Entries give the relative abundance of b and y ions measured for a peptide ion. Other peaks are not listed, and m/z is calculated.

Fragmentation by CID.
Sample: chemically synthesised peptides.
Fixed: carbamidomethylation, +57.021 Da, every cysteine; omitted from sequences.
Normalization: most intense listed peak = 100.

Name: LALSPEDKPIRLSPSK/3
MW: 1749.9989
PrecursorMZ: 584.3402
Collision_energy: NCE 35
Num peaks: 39
166.102 1 y3++
185.128 9 b2
234.145 1 y2
266.160 1 y5++
298.213 5 b3
331.198 2 y3
344.211 1 y6++
385.245 8 b4
400.753 1 y7++
418.230 1 y4
449.279 4 y8++
476.261 1 b9++
482.297 1 b5
531.314 1 y5
570.840 7 y10++
610.854 4 b11++
611.340 4 b6
635.362 5 y11++
667.396 1 b12++
683.888 100 y12++
687.415 1 y6
710.912 4 b13++
726.367 11 b7
727.404 84 y13++
759.438 1 b14++
783.946 90 y14++
800.499 1 y7
802.954 21 b15++
819.465 36 y15++
854.462 1 b8
897.552 5 y8
951.515 1 b9
1025.647 5 y9
1064.599 1 b10
1140.674 1 y10
1220.700 1 b11
1269.716 1 y11
1366.769 1 y12
1420.816 1 b13

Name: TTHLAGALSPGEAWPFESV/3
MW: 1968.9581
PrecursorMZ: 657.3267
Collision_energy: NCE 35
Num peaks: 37
203.103 1 b2
205.118 1 y2
227.126 1 b4++
262.645 1 b5++
326.674 1 b7++
334.161 1 y3
340.162 1 b3
383.216 3 b8++
426.732 26 b9++
453.246 1 b4
475.259 5 b10++
481.229 2 y4
503.769 5 b11++
524.283 2 b5
568.291 26 b12++
578.282 68 y5
581.304 2 b6
603.809 87 b13++
652.341 1 b7
696.849 100 b14++
745.375 3 b15++
764.361 30 y6
765.425 36 b8
818.910 8 b16++
835.398 17 y7
852.457 93 b9
883.431 2 b17++
884.439 2 y17++
926.947 2 b18++
934.963 1 y18++
964.441 2 y8
1006.532 1 b11
1021.463 4 y9
1118.515 18 y10
1135.574 1 b12
1205.547 2 y11
1206.611 4 b13

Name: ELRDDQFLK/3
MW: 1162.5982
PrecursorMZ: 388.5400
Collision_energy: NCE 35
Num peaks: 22
147.113 35 y1
200.121 1 b3++
204.136 6 y3++
243.134 1 b2
257.635 1 b4++
260.197 37 y2
268.166 10 y4++
315.148 8 b5++
325.679 5 y5++
379.177 3 b6++
383.193 1 y6++
399.235 1 b3
407.265 100 y3
452.712 4 b7++
461.243 5 y7++
509.254 1 b8++
514.262 1 b4
535.324 13 y4
629.289 11 b5
650.351 1 y5
757.348 1 b6
765.378 1 y6

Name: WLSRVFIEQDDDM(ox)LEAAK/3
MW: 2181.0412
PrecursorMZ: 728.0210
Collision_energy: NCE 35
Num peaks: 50
218.150 4 y2
266.160 1 y5++
272.156 11 b4++
289.187 19 y3
300.171 12 b2
321.690 1 b5++
387.203 2 b3
395.224 5 b6++
397.192 3 y7++
418.230 15 y4
451.766 9 b7++
454.705 4 y8++
512.219 6 y9++
516.287 16 b8++
531.314 13 y5
543.304 4 b4
576.248 29 y10++
580.317 23 b9++
637.830 32 b10++
640.769 17 y11++
642.372 14 b5
678.349 10 y6
695.344 19 b11++
697.311 23 y12++
752.857 5 b12++
770.845 13 y13++
789.441 28 b6
793.376 18 y7
820.380 4 y14++
826.375 11 b13++
882.917 8 b14++
898.430 4 y15++
902.525 41 b7
908.403 35 y8
941.946 100 y16++
947.438 24 b15++
982.957 20 b16++
998.488 17 y17++
1018.475 31 b17++
1023.430 50 y9
1031.567 27 b8
1151.489 19 y10
1159.626 5 b9
1274.653 2 b10
1280.531 9 y11
1389.680 1 b11
1393.615 1 y12
1504.707 1 b12
1540.684 1 y13
1639.752 1 y14

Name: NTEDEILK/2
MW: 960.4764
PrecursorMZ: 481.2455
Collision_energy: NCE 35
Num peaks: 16
147.113 3 y1
216.098 32 b2
260.197 5 y2
309.179 1 y5++
345.140 4 b3
373.281 3 y3
373.700 3 y6++
424.224 17 y7++
460.167 1 b4
502.324 2 y4
589.210 2 b5
617.350 27 y5
702.294 3 b6
746.393 100 y6
815.378 5 b7
847.441 3 y7

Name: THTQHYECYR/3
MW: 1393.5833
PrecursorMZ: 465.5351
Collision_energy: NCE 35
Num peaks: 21
175.119 8 y1
239.114 32 b2
303.143 13 b5++
314.131 1 y4++
338.182 4 y2
340.162 4 b3
384.675 12 b6++
395.663 26 y5++
449.196 10 b7++
468.220 1 b4
498.213 19 y3
528.222 6 y7++
529.211 4 b8++
578.746 100 y8++
605.279 18 b5
627.255 34 y4
647.275 7 y9++
768.342 1 b6
790.319 26 y5
927.378 5 y6
1055.436 1 y7

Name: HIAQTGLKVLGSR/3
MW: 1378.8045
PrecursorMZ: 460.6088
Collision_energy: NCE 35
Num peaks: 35
175.119 1 y1
216.632 1 y4++
225.627 1 b4++
251.150 13 b2
262.151 1 y2
266.166 1 y5++
276.150 1 b5++
319.172 8 y3
322.187 2 b3
330.214 5 y6++
361.203 1 b7++
386.756 2 y7++
415.266 2 y8++
425.251 2 b8++
432.257 19 y4
450.246 1 b4
465.790 3 y9++
474.785 7 b9++
529.819 2 y10++
531.325 23 y5
531.327 23 b10++
551.294 1 b5
565.338 100 y11++
603.354 1 b12++
608.315 5 b6
621.880 41 y12++
659.420 8 y6
721.399 12 b7
772.504 1 y7
829.525 1 y8
849.494 3 b8
930.573 1 y9
1058.632 1 y10
1061.647 1 b10
1129.669 1 y11

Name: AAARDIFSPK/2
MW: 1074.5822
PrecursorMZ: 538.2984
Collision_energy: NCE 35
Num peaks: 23
214.119 1 b3
244.166 39 y2
296.179 2 y5++
299.669 1 b6++
331.198 15 y3
370.220 3 b4
373.203 1 b7++
416.719 2 b8++
431.743 14 y7++
465.246 3 b9++
467.261 4 y8++
478.266 7 y4
485.247 34 b5
502.780 3 y9++
591.350 20 y5
598.331 10 b6
706.377 5 y6
745.399 34 b7
832.431 100 b8
862.478 47 y7
929.484 3 b9
933.515 1 y8
1004.552 1 y9

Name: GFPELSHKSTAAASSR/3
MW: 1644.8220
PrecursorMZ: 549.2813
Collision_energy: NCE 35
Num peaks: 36
175.095 1 y3++
175.119 1 y1
205.097 4 b2
210.614 1 y4++
262.151 1 y2
302.150 1 b3
332.175 1 y7++
349.183 4 y3
375.691 1 y8++
384.687 1 b7++
420.220 6 y4
431.193 2 b4
439.738 4 y9++
448.735 2 b8++
491.257 11 y5
492.251 8 b9++
508.268 3 y10++
542.775 3 b10++
544.277 1 b5
562.294 10 y6
578.293 8 b11++
608.326 9 y12++
613.812 3 b12++
631.309 2 b6
649.330 3 b13++
663.342 6 y7
672.847 8 y13++
721.373 100 y14++
736.362 1 b15++
750.374 6 y8
768.367 1 b7
878.469 1 y9
896.462 2 b8
983.495 1 b9
1015.528 1 y10
1155.579 1 b11

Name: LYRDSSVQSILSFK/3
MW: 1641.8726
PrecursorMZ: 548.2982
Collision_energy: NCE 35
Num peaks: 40
147.113 1 y1
147.594 1 y2++
191.110 1 y3++
217.132 1 b3++
274.645 1 b4++
277.155 2 b2
294.181 5 y2
304.194 2 y5++
318.161 1 b5++
347.710 5 y6++
361.677 4 b6++
381.213 36 y3
411.740 62 y7++
433.256 6 b3
461.274 21 y8++
475.241 49 b8++
494.297 66 y4
504.790 4 y9++
518.757 17 b9++
548.283 1 b4
548.306 1 y10++
575.299 12 b10++
605.819 6 y11++
607.381 30 y5
631.841 17 b11++
635.315 5 b5
675.357 8 b12++
683.870 7 y12++
694.413 100 y6
722.347 25 b6
748.891 3 b13++
765.402 5 y13++
821.415 48 b7
822.472 100 y7
921.540 1 y8
949.474 6 b8
1008.572 1 y9
1036.506 2 b9
1095.604 1 y10
1149.590 1 b10

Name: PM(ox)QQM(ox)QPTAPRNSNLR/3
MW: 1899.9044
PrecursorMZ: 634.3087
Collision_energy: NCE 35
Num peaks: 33
245.095 12 b2
245.143 12 y4++
288.203 1 y2
302.164 1 y5++
373.154 5 b3
380.215 1 y6++
402.246 1 y3
428.741 11 y7++
464.260 8 y8++
489.278 2 y4
501.213 4 b4
514.783 3 y9++
563.310 57 y10++
603.321 2 y5
627.339 9 y11++
648.248 2 b5
649.803 1 b11++
700.857 29 y12++
750.340 1 b13++
759.422 2 y6
764.886 35 y13++
776.307 6 b6
807.362 2 b14++
828.915 100 y14++
856.475 1 y7
873.359 1 b7
902.433 11 y15++
927.512 1 y8
974.407 1 b8
1028.560 1 y9
1045.444 1 b9
1125.612 1 y10
1412.641 1 b12

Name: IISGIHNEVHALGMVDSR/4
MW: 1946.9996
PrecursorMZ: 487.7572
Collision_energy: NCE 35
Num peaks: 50
175.119 1 y1
189.093 1 y3++
227.175 5 b2
238.627 1 y4++
262.151 8 y2
304.147 1 y5++
311.190 1 b6++
314.207 1 b3
329.168 1 y9+++
362.190 1 y10+++
367.533 1 b10+++
368.211 1 b7++
371.229 1 b4
377.178 2 y3
389.200 1 y7++
391.212 1 b11+++
428.907 2 b12+++
432.732 1 b8++
443.219 1 y12+++
447.914 1 b13+++
476.246 2 y4
482.267 1 b9++
491.594 1 b14+++
493.248 1 y9++
526.600 1 y14+++
542.782 2 y10++
545.607 2 y15+++
550.796 1 b10++
574.618 100 y16+++
586.315 1 b11++
607.287 1 y5
607.303 1 y11++
612.312 16 y17+++
642.857 1 b12++
664.308 4 y6
664.325 4 y12++
671.367 2 b13++
732.854 1 y13++
736.888 4 b14++
777.392 1 y7
786.422 1 b15++
789.396 1 y14++
817.907 1 y15++
848.429 1 y8
861.423 1 y16++
864.457 1 b8
887.451 1 b17++
963.526 1 b9
985.488 1 y9
1171.622 1 b11